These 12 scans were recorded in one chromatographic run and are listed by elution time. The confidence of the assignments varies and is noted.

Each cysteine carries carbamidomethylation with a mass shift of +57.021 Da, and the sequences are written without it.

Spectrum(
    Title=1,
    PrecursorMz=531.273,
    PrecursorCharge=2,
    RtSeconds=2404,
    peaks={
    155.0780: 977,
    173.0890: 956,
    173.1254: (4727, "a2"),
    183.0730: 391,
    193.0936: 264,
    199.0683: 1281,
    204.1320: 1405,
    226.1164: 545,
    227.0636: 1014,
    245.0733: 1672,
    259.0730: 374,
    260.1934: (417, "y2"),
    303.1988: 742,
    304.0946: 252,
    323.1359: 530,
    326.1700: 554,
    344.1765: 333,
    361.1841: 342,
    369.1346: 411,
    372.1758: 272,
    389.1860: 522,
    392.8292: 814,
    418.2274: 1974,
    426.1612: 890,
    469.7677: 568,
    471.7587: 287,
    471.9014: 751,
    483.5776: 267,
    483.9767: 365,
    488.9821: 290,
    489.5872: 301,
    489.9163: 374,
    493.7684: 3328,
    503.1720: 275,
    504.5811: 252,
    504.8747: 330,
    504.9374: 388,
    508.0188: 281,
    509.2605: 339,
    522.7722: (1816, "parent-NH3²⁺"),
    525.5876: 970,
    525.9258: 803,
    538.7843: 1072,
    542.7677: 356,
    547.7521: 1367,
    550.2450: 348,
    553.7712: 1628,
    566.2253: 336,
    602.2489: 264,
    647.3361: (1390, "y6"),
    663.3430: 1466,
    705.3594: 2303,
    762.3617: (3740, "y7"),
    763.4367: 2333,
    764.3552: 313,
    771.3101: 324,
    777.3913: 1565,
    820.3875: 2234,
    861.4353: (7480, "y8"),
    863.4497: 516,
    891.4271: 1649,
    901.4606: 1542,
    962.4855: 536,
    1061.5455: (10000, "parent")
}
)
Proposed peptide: SLVDNSGEIK (0.90)
Explained intensity: 39% | Bonds covered: 4 of 9 | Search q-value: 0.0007

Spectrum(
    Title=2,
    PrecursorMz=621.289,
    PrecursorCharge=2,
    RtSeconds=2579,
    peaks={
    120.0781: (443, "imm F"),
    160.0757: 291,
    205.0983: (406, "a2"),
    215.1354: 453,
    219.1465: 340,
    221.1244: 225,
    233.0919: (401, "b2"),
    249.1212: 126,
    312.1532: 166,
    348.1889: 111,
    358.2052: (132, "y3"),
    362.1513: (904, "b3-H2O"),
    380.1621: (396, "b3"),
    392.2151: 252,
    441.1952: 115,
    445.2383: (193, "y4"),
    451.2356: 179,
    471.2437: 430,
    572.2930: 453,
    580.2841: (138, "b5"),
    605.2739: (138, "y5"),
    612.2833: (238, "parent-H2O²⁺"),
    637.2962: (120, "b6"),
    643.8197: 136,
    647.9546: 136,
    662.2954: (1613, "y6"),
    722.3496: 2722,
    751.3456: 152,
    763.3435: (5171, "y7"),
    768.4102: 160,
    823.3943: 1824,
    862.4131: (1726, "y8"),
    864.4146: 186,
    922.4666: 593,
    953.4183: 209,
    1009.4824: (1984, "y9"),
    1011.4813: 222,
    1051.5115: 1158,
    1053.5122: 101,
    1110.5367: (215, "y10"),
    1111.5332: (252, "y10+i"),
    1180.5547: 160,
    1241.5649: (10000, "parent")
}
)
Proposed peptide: MTFVTGCSNPK (0.99)
Explained intensity: 69% | Bonds covered: 8 of 10 | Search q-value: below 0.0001 | Protein's organism: Cuniculiplasma divulgatum

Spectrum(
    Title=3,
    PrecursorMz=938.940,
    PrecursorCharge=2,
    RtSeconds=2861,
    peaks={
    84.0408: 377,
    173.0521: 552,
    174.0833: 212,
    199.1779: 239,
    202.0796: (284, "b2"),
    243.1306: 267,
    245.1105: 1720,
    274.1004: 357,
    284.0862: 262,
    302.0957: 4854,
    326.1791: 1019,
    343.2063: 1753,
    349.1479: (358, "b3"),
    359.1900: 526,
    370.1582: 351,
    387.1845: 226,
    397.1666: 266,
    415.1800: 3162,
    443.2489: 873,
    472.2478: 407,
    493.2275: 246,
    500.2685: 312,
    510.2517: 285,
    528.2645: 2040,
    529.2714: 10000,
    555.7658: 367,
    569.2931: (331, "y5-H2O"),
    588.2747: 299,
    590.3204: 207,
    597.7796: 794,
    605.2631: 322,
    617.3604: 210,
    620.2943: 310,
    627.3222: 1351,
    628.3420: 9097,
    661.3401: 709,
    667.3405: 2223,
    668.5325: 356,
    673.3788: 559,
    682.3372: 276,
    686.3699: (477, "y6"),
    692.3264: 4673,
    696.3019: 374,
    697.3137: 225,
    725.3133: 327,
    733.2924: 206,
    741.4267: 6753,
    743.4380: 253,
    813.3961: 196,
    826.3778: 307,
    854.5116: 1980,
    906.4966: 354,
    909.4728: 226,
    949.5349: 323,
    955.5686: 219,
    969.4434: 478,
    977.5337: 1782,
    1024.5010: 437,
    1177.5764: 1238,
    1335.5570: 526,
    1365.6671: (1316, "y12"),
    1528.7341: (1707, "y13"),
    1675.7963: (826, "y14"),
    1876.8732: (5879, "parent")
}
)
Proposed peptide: NSFYGANHNWVQQSPK (0.90)
Explained intensity: 14% | Bonds covered: 4 of 15 | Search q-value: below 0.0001 | Protein's organism: Cuniculiplasma divulgatum

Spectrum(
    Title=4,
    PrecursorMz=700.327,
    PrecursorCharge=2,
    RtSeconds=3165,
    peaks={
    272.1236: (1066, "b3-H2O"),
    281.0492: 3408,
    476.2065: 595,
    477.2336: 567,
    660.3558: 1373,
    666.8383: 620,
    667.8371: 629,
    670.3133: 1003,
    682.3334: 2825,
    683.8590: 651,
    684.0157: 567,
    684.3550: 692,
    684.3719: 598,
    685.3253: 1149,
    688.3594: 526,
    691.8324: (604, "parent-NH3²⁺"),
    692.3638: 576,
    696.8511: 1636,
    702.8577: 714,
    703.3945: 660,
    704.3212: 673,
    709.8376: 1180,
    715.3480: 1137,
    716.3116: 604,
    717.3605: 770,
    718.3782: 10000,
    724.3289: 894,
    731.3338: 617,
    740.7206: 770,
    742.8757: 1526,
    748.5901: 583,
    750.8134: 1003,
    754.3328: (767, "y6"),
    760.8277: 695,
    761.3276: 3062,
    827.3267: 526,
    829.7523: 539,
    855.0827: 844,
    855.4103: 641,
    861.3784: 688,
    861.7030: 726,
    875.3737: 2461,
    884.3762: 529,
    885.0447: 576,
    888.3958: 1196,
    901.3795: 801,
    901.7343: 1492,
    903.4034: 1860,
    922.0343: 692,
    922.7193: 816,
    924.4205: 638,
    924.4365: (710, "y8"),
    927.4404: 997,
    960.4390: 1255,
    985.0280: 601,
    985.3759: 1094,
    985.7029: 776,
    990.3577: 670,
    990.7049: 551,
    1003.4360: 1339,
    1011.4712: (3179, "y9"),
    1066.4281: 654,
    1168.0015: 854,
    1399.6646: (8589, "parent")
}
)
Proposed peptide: STTVSGLFDDTEK (0.90)
Explained intensity: 18% | Bonds covered: 3 of 12 | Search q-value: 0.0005 | Protein's organism: Cuniculiplasma divulgatum

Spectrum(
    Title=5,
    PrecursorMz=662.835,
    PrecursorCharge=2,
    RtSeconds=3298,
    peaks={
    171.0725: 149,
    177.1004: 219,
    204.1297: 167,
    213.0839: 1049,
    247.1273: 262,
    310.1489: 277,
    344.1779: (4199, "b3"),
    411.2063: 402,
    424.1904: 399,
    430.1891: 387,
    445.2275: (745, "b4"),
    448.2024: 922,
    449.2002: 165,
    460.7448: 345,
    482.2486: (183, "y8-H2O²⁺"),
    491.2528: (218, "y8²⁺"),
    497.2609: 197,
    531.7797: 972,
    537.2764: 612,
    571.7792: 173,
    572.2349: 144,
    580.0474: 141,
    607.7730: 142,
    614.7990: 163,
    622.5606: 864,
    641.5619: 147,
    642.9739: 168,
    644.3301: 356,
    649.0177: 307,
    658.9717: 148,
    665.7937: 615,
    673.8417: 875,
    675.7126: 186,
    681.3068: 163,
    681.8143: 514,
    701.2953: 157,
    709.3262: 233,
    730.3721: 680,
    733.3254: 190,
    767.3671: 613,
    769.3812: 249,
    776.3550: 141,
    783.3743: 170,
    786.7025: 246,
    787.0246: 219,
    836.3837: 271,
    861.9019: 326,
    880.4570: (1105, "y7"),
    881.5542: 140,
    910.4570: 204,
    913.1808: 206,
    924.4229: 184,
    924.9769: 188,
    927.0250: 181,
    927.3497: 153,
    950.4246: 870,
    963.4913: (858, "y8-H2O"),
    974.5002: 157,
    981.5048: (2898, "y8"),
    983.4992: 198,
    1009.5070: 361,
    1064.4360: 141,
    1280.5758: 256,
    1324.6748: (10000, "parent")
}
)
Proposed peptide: TLETM(ox)SEKIEK (0.60)

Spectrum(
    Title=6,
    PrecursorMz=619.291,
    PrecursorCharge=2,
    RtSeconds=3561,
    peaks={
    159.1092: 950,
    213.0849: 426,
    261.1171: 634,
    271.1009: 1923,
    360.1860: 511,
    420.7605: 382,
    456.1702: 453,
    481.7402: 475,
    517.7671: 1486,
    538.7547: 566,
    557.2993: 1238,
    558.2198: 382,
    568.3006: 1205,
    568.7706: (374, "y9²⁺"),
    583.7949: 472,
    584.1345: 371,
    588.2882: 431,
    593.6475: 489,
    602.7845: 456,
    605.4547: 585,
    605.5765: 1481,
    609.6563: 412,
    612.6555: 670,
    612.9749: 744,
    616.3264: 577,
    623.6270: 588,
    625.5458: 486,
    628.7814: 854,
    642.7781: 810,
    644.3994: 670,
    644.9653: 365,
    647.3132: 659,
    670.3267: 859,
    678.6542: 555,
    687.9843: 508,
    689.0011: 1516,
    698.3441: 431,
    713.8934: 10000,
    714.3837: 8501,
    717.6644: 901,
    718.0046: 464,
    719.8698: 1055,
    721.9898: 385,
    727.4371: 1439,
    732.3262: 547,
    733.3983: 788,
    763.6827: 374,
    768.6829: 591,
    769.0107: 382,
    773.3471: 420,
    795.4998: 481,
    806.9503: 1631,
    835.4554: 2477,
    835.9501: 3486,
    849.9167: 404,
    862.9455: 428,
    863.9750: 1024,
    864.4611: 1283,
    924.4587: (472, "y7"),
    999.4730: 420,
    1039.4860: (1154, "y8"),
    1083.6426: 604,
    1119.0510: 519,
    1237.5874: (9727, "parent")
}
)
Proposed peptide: TPDSSIWEFR (0.90)
Explained intensity: 15% | Bonds covered: 3 of 9 | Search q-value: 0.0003 | Protein's organism: Cuniculiplasma divulgatum

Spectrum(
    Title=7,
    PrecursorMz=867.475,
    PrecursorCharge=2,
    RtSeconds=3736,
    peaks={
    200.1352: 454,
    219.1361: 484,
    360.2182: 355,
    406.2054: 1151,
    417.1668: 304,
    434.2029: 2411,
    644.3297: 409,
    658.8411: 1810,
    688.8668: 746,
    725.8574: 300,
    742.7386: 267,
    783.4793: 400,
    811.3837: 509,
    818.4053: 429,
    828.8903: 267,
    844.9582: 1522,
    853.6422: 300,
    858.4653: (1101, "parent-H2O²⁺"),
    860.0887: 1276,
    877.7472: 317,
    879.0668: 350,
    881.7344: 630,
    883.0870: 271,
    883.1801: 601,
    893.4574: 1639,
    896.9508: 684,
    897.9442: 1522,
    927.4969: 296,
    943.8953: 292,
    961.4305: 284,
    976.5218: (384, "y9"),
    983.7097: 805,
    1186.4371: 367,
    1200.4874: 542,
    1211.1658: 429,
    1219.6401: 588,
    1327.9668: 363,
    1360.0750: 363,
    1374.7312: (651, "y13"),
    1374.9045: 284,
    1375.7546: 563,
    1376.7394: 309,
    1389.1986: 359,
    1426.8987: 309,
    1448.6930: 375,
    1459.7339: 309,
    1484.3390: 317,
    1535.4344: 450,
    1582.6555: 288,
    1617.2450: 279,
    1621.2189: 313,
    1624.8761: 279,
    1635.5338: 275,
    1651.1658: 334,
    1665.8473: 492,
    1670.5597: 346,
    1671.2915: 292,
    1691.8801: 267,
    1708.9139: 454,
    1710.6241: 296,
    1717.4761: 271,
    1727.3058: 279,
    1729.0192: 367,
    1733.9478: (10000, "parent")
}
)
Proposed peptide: VFIPSTIGVYGPEVQK (0.60)

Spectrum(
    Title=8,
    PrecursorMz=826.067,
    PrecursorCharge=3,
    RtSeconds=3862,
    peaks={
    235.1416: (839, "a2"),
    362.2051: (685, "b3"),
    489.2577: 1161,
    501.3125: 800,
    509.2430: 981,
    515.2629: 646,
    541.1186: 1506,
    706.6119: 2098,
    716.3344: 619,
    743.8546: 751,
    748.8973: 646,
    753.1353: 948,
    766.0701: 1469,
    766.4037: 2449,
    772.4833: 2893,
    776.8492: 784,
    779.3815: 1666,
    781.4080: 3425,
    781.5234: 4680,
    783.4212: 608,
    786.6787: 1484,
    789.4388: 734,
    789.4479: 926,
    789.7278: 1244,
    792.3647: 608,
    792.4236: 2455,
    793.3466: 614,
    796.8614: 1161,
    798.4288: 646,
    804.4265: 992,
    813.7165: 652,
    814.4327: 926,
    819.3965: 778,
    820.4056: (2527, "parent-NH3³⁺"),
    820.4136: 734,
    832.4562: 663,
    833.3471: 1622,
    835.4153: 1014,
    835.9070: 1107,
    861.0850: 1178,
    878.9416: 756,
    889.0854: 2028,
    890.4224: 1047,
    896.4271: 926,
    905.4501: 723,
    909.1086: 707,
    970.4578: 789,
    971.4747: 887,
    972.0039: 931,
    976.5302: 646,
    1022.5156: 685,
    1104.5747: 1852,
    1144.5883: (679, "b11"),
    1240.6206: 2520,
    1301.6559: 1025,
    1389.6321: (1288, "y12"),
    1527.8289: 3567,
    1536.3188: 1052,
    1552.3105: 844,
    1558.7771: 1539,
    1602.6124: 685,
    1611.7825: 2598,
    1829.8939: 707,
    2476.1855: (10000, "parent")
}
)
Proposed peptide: YVVIDNGNVIGFTDTYQEATEK (0.60)

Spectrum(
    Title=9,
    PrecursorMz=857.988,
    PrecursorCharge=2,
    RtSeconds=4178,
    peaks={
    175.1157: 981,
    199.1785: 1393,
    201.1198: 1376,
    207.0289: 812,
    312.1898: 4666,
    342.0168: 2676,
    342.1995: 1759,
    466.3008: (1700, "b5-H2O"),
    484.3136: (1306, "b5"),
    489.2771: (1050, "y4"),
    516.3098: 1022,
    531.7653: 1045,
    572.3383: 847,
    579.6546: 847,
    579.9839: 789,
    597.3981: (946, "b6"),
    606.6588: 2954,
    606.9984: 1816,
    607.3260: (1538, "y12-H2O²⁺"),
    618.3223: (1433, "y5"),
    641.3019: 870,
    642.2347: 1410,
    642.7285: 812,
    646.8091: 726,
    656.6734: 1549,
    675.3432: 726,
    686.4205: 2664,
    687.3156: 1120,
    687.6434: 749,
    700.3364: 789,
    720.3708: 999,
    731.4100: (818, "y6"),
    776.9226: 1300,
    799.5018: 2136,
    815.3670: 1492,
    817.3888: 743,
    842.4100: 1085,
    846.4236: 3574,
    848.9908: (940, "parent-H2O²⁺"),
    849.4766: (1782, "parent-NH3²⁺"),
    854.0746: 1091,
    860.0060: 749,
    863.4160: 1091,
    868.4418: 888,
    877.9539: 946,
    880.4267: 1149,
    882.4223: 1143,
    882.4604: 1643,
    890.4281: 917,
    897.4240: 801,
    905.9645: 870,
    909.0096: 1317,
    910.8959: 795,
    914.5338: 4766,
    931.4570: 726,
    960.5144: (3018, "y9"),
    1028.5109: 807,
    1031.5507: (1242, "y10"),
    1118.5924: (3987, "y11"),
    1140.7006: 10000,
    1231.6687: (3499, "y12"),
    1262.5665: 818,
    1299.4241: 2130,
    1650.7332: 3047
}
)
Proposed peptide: ALISVISAGTALESINR (0.99)
Explained intensity: 22% | Bonds covered: 7 of 16 | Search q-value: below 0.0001

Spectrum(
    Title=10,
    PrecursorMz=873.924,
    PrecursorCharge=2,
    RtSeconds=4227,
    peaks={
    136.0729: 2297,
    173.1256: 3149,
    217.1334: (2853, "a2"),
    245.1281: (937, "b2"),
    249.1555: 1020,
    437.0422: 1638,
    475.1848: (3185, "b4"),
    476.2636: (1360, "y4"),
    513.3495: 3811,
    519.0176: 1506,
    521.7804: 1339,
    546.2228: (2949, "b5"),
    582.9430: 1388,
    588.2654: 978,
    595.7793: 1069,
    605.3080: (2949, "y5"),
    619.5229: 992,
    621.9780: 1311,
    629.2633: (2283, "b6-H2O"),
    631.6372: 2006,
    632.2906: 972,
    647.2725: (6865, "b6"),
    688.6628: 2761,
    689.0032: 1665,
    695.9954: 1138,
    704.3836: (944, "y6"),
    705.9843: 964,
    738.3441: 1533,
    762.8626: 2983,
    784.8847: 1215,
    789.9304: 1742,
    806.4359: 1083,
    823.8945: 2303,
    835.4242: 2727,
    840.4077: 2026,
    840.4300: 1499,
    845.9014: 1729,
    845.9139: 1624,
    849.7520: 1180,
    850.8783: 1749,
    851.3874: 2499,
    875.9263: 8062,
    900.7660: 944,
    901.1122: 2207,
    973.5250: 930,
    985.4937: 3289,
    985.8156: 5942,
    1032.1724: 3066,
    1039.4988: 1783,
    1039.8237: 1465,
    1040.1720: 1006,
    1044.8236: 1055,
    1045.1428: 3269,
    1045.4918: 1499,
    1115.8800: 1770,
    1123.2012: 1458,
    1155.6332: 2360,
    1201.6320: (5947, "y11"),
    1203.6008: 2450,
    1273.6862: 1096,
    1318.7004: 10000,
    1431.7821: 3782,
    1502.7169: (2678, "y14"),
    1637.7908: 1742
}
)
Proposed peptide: MLDDATPAEVVELMGR (0.90)
Explained intensity: 22% | Bonds covered: 7 of 15 | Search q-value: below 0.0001 | Protein's organism: Cuniculiplasma divulgatum

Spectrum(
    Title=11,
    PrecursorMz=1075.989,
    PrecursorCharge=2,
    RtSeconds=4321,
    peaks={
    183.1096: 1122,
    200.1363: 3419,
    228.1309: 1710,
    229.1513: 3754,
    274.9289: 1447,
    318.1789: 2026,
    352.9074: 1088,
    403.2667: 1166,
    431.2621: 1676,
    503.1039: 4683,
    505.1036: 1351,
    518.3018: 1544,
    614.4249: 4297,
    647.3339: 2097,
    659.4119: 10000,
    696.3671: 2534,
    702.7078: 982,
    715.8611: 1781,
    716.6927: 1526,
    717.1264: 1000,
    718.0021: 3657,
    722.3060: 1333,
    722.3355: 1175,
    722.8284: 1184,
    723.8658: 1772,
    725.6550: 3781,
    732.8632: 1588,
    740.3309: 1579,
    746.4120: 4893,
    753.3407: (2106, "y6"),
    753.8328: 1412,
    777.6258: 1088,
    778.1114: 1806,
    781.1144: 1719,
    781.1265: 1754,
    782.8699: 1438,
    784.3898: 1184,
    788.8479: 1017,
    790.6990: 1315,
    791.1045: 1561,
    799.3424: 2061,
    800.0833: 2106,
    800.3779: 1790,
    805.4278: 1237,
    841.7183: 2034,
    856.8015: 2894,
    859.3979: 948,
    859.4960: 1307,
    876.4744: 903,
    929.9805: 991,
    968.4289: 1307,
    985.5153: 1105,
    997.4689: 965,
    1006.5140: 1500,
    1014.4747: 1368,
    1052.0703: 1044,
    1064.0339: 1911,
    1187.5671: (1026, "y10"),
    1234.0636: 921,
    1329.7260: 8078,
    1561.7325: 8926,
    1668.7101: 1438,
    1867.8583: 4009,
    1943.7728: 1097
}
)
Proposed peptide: MANDSQFGLASYLFTEDNK (0.60)

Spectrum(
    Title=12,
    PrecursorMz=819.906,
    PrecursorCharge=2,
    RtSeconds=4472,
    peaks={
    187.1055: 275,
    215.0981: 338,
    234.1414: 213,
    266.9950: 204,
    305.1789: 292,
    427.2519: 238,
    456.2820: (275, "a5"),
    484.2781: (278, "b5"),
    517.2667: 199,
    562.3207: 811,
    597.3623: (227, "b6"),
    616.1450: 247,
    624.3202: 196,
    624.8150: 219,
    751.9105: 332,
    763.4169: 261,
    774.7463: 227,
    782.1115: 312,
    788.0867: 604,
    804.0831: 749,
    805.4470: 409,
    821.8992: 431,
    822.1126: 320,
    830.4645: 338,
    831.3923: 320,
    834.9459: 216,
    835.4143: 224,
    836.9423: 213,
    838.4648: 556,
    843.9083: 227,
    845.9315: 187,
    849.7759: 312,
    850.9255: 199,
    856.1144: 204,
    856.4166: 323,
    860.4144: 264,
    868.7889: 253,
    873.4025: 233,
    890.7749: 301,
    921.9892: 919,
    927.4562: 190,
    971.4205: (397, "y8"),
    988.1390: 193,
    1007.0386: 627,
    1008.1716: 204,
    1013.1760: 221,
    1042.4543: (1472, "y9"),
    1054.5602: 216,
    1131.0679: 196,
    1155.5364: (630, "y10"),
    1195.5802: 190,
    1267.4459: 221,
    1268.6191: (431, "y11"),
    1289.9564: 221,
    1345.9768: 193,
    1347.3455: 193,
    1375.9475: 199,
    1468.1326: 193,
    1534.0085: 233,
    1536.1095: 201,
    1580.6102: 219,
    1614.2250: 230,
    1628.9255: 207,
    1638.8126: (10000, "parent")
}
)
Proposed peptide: EGIALLASFMDEQSK (0.90)
Explained intensity: 45% | Bonds covered: 4 of 14 | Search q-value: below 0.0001

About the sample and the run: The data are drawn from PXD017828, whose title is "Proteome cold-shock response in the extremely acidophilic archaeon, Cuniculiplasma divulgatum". Biological source: Cuniculiplasma divulgatum. The study asks how the acidophilic archaeon Cuniculiplasma divulgatum responds to a short cold shock. Triplicate exponential cultures grown at 37 °C were split; one half was placed at 0 °C for 3 h while the other half stayed at 37 °C, and intracellular proteomes were compared by label-free quantification. Recorded for this sample: strain: S5 (JCM 30642T); material: cells; medium: modified DSMZ medium 88. Protein cleavage by trypsin.